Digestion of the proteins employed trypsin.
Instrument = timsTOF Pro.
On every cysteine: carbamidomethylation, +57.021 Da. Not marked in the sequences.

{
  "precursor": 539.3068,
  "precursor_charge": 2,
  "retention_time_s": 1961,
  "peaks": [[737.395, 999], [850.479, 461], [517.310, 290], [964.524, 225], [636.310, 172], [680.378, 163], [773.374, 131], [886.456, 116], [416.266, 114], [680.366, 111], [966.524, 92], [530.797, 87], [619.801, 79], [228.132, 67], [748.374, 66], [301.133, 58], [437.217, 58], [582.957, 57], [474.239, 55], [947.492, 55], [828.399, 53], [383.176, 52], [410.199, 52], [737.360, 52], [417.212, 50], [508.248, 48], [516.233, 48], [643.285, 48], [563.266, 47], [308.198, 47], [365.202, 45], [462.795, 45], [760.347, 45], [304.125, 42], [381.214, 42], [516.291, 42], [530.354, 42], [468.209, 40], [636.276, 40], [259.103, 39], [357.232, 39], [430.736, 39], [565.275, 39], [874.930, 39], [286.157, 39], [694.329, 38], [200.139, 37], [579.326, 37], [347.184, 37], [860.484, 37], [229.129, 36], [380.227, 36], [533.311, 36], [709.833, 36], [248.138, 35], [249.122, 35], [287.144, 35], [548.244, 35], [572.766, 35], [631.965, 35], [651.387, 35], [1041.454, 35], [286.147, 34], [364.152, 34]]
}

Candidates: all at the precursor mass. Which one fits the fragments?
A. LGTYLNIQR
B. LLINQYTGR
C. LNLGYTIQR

C fits best.

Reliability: 0.99
Peaks accounted for:
- 737.395: y(6)
- 850.479: y(7)
- 517.310: y(4)
- 964.524: y(8)
- 680.378: y(5)
- 416.266: y(3)
- 530.797: precursor-17^2
- 228.132: b(2)
- 947.492: y(8)-17
- 381.214: b(4)-17
- 200.139: a(2)
- 380.227: b(4)-18